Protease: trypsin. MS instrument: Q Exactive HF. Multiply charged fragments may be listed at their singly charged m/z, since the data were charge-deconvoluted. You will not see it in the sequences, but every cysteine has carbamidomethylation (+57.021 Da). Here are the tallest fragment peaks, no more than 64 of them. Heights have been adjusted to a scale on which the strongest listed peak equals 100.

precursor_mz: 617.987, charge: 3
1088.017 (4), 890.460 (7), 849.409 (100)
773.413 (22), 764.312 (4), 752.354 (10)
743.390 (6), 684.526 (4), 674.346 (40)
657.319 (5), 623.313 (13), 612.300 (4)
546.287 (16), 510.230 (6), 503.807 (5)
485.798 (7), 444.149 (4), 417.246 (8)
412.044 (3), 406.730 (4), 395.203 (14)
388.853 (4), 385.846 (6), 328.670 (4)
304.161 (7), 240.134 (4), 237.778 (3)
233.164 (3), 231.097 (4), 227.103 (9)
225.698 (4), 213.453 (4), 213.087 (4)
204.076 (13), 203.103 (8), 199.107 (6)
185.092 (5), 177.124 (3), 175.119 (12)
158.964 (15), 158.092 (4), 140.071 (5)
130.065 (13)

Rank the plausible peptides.
EKDTVGIFLPEIDGYR
Reliability: 0.99

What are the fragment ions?
158.092 -> y1-NH3, 175.119 -> y1, 199.107 -> internal PE-CO, 227.103 -> internal PE, 240.134 -> b2-H2O, 395.203 -> y3, 417.246 -> internal VGIF, 510.230 -> y4, 612.300 -> b6-H2O, 623.313 -> y5, 743.390 -> b7, 752.354 -> y6, 849.409 -> y7, 890.460 -> b8

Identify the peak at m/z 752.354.
At m/z 752.354: y6, corresponding to the last 6 residues (EIDGYR), charge 1+.